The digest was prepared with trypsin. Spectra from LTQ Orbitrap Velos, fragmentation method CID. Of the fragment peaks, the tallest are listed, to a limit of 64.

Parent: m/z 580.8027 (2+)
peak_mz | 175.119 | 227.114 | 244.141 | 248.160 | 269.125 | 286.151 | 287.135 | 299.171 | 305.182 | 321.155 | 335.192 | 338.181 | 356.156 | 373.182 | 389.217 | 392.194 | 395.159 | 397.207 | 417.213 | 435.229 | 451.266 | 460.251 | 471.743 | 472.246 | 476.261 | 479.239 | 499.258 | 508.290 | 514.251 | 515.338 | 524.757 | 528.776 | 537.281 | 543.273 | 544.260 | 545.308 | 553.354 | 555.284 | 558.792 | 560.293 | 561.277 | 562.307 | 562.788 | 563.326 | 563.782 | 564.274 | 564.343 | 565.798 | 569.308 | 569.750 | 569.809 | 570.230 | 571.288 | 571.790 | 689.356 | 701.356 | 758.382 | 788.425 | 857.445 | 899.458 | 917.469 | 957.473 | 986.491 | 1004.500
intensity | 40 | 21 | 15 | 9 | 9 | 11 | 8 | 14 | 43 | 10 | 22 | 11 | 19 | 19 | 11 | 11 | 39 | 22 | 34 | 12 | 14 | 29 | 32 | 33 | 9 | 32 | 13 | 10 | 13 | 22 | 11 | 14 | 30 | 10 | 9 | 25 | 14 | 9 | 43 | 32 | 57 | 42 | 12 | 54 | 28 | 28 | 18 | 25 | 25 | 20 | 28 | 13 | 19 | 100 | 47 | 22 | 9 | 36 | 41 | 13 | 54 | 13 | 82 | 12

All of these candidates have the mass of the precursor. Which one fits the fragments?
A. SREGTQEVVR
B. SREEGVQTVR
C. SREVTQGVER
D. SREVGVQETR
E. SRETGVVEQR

The answer is C, SREVTQGVER.

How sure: confident, 99%
Ions assigned:
mz,ion
175.12,y1
227.11,b2-NH3
244.14,b2
286.15,y2-H2O
287.14,y2-NH3
356.16,b3-NH3
373.18,b3
460.25,y4
472.25,b4
528.78,y9-NH3^2+
555.28,b5-H2O
571.29,y5-NH3
689.36,y6
701.36,b6
758.38,b7
788.43,y7
857.45,b8
899.46,y8-H2O
917.47,y8
986.49,b9